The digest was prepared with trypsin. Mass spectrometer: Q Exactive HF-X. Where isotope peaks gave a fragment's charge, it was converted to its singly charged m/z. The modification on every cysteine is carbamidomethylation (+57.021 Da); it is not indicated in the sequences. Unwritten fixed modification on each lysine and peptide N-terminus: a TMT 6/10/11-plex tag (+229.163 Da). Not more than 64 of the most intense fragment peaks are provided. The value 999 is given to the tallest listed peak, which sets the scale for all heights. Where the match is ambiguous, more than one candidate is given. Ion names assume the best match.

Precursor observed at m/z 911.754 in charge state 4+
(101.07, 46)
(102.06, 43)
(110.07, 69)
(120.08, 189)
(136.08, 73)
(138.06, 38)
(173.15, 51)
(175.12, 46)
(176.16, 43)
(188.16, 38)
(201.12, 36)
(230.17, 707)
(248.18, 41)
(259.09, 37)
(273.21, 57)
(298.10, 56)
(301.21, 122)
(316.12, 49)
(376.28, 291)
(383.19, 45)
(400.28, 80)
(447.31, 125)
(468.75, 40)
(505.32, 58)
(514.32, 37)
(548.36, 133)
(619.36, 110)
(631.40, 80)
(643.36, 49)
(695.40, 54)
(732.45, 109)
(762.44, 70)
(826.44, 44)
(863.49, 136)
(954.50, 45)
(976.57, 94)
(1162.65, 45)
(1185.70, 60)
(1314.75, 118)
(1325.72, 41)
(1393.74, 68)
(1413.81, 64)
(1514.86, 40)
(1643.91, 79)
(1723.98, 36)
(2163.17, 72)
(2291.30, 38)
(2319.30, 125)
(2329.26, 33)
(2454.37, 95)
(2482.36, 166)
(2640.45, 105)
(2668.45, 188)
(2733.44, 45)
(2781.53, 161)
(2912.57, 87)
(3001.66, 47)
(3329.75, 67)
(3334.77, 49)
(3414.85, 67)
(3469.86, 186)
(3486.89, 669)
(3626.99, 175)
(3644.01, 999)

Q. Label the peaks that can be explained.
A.
- y_1, 376.28
- y_2, 505.32
- y_3, 619.36
- y_4, 732.45
- y_5, 863.49
- y_6, 976.57
- y_7, 1162.65
- y_8, 1325.72
- y_19, 3001.66
- b_1, 301.21
- b_2, 400.28
- b_3, 514.32
- b_4, 643.36
- b_7, 1185.70
- b_8, 1314.75
- b_9, 1413.81
- b_10, 1514.86
- b_11, 1643.91
- b_15, 2319.30
- b_16, 2482.36
- b_17, 2668.45
- b_18, 2781.53
- b_19, 2912.57
- a_1, 273.21
- a_15, 2291.30
- a_16, 2454.37
- a_17, 2640.45
- prec, 3644.01
- immonium Q, 101.07
- immonium E, 102.06
- immonium F, 120.08
- immonium Y, 136.08
- tag ion, 230.17

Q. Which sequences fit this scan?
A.
* AVNEQGKEVTEFGNKYWLMLNEK (confidence 99%)

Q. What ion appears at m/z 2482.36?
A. That peak, m/z 2482.36, is b_16: the first 16 residues (AVNEQGKEVTEFGNKY), charge 1+.

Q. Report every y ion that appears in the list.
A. y1, y2, y3, y4, y5, y6, y7, y8 and y19.

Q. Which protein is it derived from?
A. Prostaglandin E synthase 2 (PTGES2, Q9H7Z7), residues 194 to 216.

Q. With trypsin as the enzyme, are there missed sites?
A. Yes, 2: after K7 and K15.